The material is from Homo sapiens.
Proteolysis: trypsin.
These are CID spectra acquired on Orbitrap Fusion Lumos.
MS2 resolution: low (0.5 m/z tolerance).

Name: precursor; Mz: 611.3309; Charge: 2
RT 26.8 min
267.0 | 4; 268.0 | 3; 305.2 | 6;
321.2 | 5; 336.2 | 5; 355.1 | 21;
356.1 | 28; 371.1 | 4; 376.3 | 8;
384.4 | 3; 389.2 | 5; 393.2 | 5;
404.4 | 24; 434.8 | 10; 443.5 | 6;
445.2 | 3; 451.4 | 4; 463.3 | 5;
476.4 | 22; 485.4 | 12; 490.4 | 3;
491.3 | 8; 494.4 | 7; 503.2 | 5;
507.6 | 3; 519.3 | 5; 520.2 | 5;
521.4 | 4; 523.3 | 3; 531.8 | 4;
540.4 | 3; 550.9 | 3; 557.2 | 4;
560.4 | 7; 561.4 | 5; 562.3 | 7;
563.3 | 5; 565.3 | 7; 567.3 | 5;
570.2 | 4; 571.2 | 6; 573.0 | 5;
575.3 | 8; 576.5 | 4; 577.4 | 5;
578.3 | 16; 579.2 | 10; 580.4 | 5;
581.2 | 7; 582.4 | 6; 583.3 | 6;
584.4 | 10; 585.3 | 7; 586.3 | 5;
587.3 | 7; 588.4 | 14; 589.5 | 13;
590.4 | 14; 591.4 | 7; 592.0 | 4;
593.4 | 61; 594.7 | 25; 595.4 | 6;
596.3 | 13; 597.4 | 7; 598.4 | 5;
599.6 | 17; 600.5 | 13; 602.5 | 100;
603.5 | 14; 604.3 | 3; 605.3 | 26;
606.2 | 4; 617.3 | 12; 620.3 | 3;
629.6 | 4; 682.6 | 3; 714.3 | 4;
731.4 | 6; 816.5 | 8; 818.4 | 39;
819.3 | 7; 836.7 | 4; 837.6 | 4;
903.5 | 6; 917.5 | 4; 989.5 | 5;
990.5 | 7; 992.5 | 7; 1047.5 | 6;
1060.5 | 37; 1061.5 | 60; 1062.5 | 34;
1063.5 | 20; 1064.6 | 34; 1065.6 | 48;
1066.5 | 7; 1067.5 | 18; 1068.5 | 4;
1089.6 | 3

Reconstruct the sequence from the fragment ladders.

Neutral precursor mass: 1220.647 Da, from m/z 611.3309 at charge 2+.

y series, read from the C-terminus, starting from water plus a proton (19.018):
y 617.3: +598.3 = residues not identified by this step
y 731.4: +114.1 = N
y 818.4: +87.0 = S
Going from the last y ion to the whole peptide (MH+): 403.3 = V with the terminal +304.21

b series (read from the N-terminus; start 1.007, a proton):
b1 404.4: +403.4 = V with the terminal +304.21
b2 491.3: +86.9 = S
b3 605.3: +114.0 = N
b5 816.5: +211.2 = possibly N + P
b6 903.5: +87.0 = S
b7 990.5: +87.0 = S
b8 1047.5: +57.0 = G
Last b ion to whole peptide (MH+, less water): 156.1 = R

What the steps support is [+304.2071]-VSN<211.2>SSGR; they leave the rest open.

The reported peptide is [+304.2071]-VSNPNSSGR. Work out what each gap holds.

Gap 211.2 -> PN (211.096)
Peptide mass: 1220.643 Da (calculated).

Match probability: 99%
Interpreted peaks: {"376.3": "a1", "389.2": "y4-NH3", "404.4": "b1", "463.3": "a2", "491.3": "b2", "577.4": "a3", "587.3": "b3-H2O", "588.4": "b3-NH3", "602.5": "p-H2O++", "605.3": "b3", "606.2": "b3 isotope", "617.3": "y6", "731.4": "y7", "816.5": "b5", "818.4": "y8", "819.3": "y8 isotope", "903.5": "b6", "990.5": "b7", "1047.5": "b8"}